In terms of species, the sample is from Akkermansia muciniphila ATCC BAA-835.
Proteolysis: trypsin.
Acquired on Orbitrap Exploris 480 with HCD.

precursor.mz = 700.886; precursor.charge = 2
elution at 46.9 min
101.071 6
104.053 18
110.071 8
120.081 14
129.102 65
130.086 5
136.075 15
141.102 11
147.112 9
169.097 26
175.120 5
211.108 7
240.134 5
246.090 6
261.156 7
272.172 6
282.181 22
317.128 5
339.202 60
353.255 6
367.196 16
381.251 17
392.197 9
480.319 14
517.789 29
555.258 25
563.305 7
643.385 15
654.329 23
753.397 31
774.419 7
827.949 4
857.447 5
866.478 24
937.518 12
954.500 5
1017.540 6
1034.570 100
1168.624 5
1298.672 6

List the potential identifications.
(-17.03)-QVGVPAIVVYMNK [firm]

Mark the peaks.
  101.071 Imm-Q
  104.053 Imm-M
  129.102 y1-18
  130.086 y1-17
  136.075 Imm-Y
  141.102 int PA-28
  147.112 y1
  169.097 int PA
  211.108 b2
  240.134 a3
  246.090 int MN
  261.156 y2
  282.181 int PAI
  339.202 a4
  367.196 b4
  381.251 int VPAI
  392.197 y3
  480.319 int PAIVV
  517.789 y9^2
  555.258 y4
  643.385 int PAIVVY
  654.329 y5
  753.397 y6
  866.478 y7
  937.518 y8
  1017.540 y9-17
  1034.570 y9